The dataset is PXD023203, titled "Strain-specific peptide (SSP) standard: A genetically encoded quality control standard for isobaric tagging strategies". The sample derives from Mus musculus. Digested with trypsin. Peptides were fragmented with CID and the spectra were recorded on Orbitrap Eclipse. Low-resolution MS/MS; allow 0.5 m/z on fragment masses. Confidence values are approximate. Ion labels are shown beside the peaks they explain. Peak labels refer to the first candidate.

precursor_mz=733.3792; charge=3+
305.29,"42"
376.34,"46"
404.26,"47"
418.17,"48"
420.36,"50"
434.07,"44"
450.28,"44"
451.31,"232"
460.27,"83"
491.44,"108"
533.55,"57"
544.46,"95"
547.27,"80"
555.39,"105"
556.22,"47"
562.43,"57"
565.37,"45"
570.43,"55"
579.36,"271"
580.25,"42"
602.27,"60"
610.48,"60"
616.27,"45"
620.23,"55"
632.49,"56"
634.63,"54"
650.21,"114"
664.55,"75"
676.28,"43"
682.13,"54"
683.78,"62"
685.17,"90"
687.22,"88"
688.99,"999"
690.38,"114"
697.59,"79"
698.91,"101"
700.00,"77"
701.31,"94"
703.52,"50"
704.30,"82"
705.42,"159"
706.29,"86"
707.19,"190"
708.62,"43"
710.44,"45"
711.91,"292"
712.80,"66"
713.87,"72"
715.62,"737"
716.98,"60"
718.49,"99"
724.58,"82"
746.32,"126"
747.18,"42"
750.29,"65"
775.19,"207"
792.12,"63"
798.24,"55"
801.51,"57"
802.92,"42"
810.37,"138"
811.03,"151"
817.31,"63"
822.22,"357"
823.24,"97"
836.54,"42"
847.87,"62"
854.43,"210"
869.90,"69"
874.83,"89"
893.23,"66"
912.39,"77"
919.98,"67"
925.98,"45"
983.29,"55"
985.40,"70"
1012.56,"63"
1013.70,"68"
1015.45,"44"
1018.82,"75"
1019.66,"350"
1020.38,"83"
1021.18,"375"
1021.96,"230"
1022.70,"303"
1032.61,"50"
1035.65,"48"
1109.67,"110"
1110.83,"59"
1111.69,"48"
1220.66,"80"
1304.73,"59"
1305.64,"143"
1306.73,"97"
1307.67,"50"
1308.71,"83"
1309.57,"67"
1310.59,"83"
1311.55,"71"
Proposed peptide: no peptide assigned
Precursor neutral mass: 2197.116 Da